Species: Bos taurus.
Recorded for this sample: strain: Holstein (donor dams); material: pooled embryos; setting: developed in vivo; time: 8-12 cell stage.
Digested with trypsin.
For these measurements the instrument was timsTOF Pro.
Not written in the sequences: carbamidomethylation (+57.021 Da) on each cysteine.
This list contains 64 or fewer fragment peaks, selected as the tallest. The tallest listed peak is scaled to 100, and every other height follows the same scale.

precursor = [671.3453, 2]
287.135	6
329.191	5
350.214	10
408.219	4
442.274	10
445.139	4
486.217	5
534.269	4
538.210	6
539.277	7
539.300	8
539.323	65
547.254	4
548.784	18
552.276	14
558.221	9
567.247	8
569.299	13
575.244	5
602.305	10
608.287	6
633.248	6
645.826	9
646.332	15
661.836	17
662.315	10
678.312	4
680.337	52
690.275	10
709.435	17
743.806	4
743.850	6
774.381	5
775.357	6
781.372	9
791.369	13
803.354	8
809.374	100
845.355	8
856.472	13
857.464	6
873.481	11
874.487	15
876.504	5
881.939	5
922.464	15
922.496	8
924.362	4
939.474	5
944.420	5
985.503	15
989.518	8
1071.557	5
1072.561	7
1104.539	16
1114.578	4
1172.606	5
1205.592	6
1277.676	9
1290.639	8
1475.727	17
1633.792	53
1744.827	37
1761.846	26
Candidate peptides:
  DLQEM(+15.99)GIPLGPR	secure
Formula: C57H96N16O19S; Calculated mass: 1340.6758 Da; Source protein: DDHD domain containing 2 (DDHD2, A0AAA9SFI1); Organism: Bos taurus
Peak assignments:
y3: 329.191
y4: 442.274
y5: 539.323
y7: 709.435
y8: 856.472
y9: 985.503
b4: 486.217
b5: 633.248
b6: 690.275
b7: 803.354
y10-NH3++: 548.784
a7: 775.357